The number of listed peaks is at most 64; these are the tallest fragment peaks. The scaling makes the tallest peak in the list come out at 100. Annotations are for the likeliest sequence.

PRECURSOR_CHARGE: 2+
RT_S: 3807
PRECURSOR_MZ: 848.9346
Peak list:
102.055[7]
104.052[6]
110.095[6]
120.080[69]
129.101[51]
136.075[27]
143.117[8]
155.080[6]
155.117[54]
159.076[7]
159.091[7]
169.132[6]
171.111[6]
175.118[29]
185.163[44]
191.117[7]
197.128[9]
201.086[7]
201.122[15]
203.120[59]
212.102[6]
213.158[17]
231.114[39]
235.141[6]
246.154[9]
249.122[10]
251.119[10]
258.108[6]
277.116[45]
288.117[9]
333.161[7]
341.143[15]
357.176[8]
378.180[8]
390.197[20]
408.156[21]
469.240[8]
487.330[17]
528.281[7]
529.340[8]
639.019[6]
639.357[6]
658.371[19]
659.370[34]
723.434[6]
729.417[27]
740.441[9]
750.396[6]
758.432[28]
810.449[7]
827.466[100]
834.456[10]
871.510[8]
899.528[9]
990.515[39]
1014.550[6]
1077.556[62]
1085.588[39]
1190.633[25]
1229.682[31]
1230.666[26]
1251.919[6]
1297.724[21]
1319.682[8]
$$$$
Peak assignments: 102.06 E immonium, 104.05 M immonium, 120.08 F immonium, 136.08 Y immonium, 175.12 y1, 203.12 a2, 231.11 b2, 246.15 y2, 341.14 int. PNE, 378.18 b3, 390.20 int. FEL, 408.16 int. MFE, 487.33 y4, 827.47 y7, 1077.56 y9, 1190.63 y10, 1319.68 y11
Candidates, best first:
1) VMFELSYPNEKIAR: 0.99
Modified residues: none; Calculated monoisotopic mass: 1695.8654 Da; Intensity explained: 42%; Protein's organism: Streptomyces coelicolor; Residues whose order the peaks leave open: V1-M2, S6-Y7, P8-E10, K11-I12

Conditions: Biological source: Streptomyces coelicolor A3(2). Sample details: strain: A3(2); material: 70S ribosome fraction; genotype: wblC deletion mutant; treatment: tetracycline; dose: 0.25 µg/ml; time: 2 h. Digestion enzyme: trypsin. Fragment spectra were generated by HCD and measured on Q Exactive.